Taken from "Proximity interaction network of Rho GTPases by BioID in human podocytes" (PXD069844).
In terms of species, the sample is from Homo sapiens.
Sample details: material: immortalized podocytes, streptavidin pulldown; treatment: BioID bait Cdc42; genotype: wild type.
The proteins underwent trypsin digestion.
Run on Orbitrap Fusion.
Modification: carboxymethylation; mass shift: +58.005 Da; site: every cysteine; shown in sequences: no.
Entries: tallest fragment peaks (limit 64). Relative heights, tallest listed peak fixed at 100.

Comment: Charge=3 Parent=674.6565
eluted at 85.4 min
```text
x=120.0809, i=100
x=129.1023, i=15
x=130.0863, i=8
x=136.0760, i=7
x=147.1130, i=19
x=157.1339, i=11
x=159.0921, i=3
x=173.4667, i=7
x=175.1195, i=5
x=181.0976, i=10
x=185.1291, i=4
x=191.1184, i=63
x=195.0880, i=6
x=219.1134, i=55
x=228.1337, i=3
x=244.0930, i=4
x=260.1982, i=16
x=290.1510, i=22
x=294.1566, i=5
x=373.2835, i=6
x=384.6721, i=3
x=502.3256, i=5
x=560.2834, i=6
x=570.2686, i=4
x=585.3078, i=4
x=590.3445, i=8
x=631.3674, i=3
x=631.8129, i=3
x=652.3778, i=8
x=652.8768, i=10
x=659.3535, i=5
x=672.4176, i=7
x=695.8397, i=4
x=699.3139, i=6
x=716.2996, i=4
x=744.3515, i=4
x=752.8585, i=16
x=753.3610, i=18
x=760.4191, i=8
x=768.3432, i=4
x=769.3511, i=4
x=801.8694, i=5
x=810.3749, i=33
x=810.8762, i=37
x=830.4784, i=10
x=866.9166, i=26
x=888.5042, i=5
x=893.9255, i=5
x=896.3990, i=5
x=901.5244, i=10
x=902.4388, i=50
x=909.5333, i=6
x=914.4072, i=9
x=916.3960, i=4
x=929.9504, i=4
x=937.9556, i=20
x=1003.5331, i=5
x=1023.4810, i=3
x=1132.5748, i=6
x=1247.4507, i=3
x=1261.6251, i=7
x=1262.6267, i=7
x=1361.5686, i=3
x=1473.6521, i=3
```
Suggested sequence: FAALDNEEEDKEEEIIK, probability 0.99
PTMs: none
Molecular formula: C87H136N20O35
Monoisotopic mass: 2020.9477 Da
Mass error: -0.0 ppm
Explained intensity: 76%
Protein match: ATP-binding cassette sub-family F member 1 (ABCF1, Q8NE71)
Taxon: Homo sapiens
Residues the ladder does not order: none
Peak annotations:
m/z 147.1130: y(1) +K
m/z 260.1982: y(2) +I
m/z 373.2835: y(3) +I
m/z 502.3256: y(4) +E
m/z 631.3674: y(5) +E
m/z 760.4191: y(6) +E
m/z 888.5042: y(7) +K
m/z 1003.5331: y(8) +D
m/z 1132.5748: y(9) +E
m/z 1261.6251: y(10) +E
m/z 695.8397: y(11) 2+ +E
m/z 752.8585: y(12) 2+ +N
m/z 810.3749: y(13) 2+ +D
m/z 866.9166: y(14) 2+ +L
m/z 902.4388: y(15) 2+ +A
m/z 937.9556: y(16) 2+ +A
m/z 219.1134: b(2) +FA
m/z 290.1510: b(3) +A
m/z 129.1023: y(1)-H2O
m/z 130.0863: y(1)-NH3
m/z 744.3515: y(12)-NH3 2+
m/z 801.8694: y(13)-NH3 2+
m/z 893.9255: y(15)-NH3 2+
m/z 191.1184: a(2)
m/z 157.1339: int. AL-CO
m/z 185.1291: int. AL
m/z 244.0930: int. NE
m/z 120.0809: imm. F
m/z 753.3610: y(12) 2+ iso1
m/z 810.8762: y(13) 2+ iso1
m/z 1262.6267: y(10) iso1